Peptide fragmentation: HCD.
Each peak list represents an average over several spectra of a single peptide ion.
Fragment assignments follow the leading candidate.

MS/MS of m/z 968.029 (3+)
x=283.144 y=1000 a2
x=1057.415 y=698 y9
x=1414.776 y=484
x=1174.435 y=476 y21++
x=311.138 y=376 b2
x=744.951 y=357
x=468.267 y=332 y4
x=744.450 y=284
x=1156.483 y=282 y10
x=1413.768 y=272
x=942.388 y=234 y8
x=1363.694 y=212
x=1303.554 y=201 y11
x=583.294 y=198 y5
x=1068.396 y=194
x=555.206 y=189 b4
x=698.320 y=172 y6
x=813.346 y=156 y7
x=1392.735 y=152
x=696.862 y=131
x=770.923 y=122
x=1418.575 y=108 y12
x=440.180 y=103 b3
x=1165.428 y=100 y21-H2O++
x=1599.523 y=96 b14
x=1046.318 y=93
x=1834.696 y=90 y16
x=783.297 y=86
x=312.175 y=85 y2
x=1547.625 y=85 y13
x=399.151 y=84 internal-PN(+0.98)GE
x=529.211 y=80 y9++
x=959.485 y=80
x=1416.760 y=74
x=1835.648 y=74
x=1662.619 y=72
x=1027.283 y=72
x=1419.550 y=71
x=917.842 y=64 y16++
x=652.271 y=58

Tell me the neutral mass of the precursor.
The m/z less the proton mass (1.00728), all multiplied by 3, is 2901.065 Da.

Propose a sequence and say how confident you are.
YFEDPN(+0.98)GEDGDDEDFVDEDDDGVRH, very high

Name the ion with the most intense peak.
That peak, m/z 283.144, is a2: the first 2 residues (YF), charge 1+, minus CO.

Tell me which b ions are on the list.
b2, b3, b4 and b14.

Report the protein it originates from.
Regulator of ribonuclease activity B (rraB, P0AF90), residues 114 to 138.